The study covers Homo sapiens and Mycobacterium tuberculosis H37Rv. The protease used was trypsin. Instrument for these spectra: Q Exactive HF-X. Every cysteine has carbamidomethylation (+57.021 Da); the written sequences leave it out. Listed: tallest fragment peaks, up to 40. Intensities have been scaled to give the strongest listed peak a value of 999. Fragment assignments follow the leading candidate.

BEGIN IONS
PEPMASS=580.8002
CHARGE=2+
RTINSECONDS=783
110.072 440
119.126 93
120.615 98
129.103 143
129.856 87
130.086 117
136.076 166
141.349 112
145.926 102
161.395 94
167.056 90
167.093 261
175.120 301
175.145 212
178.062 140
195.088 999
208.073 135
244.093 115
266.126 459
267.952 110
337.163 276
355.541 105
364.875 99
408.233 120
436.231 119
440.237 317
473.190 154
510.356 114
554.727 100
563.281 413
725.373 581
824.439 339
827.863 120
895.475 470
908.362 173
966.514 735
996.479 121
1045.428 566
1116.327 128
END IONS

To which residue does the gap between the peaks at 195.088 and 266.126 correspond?
The gap is 71.038, which matches alanine (A), residue mass 71.037.

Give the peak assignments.
y1 +R at 175.120, y4 +AGH at 440.237, y7 +AVD at 725.373, y8 +V at 824.439, y9 +A at 895.475, y10 +A at 966.514, b2 +GH at 195.088, b3 +A at 266.126, b4 +A at 337.163, b5 +V at 436.231, a2 at 167.093, a5 at 408.233, internal DAG at 244.093, H immonium at 110.072

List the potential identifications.
GHAAVAVDAGHR
Conf.: almost certain, 99%
Could also be: n/a

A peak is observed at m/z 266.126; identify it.
m/z 266.126 is b3: the first 3 residues (GHA), charge 1+.

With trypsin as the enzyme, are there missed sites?
None were missed.